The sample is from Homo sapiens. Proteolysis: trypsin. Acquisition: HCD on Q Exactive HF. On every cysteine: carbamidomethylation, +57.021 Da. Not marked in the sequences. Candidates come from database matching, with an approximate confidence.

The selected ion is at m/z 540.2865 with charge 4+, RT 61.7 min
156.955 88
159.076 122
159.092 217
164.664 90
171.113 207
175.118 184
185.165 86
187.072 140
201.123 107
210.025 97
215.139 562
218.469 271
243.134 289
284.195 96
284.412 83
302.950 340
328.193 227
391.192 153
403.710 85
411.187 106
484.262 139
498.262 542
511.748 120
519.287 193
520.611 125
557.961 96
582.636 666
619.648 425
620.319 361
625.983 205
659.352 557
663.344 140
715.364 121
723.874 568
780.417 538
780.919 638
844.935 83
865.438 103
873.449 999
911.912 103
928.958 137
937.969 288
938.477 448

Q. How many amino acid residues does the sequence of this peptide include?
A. Its length is 20 residues.

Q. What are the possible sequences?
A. GILEGELEGIRGAGTWKSER (confident)

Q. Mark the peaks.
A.
| m/z | ion |
|---|---|
| 159.076 | int(GT) |
| 159.092 | immonium W |
| 171.113 | b2 |
| 175.118 | y1 |
| 187.072 | int(EG) |
| 215.139 | int(LE-CO) |
| 243.134 | int(LE) |
| 284.195 | b3 |
| 391.192 | y3 |
| 403.710 | y6^2+ |
| 519.287 | y4 |
| 520.611 | y14^3+ |
| 582.636 | y16^3+ |
| 659.352 | y12^2+ |
| 663.344 | y18^3+ |
| 715.364 | y13-NH3^2+ |
| 723.874 | y13^2+ |
| 780.417 | y14^2+ |
| 780.919 | y14^2+ isotope |
| 844.935 | y15^2+ |
| 873.449 | y16^2+ |
| 928.958 | y17-H2O^2+ |
| 937.969 | y17^2+ |
| 938.477 | y17^2+ isotope |

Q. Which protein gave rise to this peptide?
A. 2-amino-3-ketobutyrate coenzyme A ligase, mitochondrial (GCAT, O75600), residues 29 to 48.